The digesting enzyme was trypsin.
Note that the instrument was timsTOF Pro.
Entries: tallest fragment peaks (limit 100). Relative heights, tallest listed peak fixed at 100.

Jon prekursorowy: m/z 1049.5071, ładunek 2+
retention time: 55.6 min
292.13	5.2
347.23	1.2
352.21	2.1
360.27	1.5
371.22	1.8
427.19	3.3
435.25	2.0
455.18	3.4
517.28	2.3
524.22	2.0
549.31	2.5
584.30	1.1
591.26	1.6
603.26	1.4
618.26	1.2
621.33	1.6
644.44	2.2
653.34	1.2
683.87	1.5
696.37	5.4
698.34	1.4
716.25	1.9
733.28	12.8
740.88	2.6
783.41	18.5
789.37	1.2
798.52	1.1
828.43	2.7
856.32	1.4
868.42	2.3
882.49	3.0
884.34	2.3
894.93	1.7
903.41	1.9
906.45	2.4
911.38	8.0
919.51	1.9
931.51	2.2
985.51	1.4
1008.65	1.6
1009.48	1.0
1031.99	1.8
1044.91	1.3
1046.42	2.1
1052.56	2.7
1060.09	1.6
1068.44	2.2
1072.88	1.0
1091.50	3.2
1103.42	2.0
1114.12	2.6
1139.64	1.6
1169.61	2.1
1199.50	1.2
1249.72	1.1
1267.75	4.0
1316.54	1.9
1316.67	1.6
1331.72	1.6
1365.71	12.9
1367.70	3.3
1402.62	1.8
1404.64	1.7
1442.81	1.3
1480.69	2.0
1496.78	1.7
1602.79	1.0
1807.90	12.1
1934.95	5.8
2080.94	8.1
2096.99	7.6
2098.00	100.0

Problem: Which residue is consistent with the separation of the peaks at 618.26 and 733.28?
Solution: The spacing comes out at 115.02. That corresponds to aspartate (D), residue mass 115.03.

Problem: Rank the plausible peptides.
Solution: YQYYDPESGLVSFINFR
Confidence: 99%

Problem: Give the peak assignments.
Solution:
| m/z | ion |
|---|---|
| 292.13 | b2 |
| 427.19 | a3 |
| 549.31 | y4 |
| 618.26 | b4 |
| 696.37 | y5 |
| 716.25 | b5-NH3 |
| 733.28 | b5 |
| 740.88 | y13^2 |
| 783.41 | y6 |
| 882.49 | y7 |
| 894.93 | y15-H2O^2 |
| 1046.42 | b8 |
| 1103.42 | b9 |
| 1139.64 | y10 |
| 1199.50 | b10-NH3 |
| 1365.71 | y12 |
| 1402.62 | b12 |
| 1934.95 | y16 |
| 2098.00 | precursor |